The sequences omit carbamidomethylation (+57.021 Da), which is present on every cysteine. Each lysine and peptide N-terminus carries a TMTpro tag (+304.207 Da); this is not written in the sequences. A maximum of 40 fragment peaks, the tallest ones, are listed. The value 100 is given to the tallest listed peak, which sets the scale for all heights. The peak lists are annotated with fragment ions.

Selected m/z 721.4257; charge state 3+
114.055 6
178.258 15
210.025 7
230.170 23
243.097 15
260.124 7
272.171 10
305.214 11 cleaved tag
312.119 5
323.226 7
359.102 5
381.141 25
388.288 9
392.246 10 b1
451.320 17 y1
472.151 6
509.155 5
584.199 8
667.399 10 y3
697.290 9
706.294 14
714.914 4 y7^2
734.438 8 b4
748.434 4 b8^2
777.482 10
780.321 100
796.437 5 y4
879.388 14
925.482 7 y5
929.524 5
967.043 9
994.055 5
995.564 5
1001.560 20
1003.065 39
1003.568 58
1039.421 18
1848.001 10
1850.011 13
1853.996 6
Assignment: SLTQAKEESEK 90%
Chemical formula: C75[13C]21H163N17[15N]6O31 | Precursor mass error: +6.5 ppm | Intensity explained: 13% | Backbone bonds with an ion: 6 of 10 | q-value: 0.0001 | Protein: Ribosome-binding protein 1 (Rrbp1, Q99PL5) | Protein positions: 1244-1254 | Protein's organism: Mus musculus | Observed mass: 2161.255 Da | Stretches of unproven order: L2-Q4, A5-K6, S9-E10

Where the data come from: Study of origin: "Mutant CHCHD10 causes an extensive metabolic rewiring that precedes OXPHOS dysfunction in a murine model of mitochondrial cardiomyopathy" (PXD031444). The specimen is from Mus musculus. The sample: material: heart. Protease: trypsin. Fragmentation by HCD; spectra measured on Orbitrap Fusion Lumos.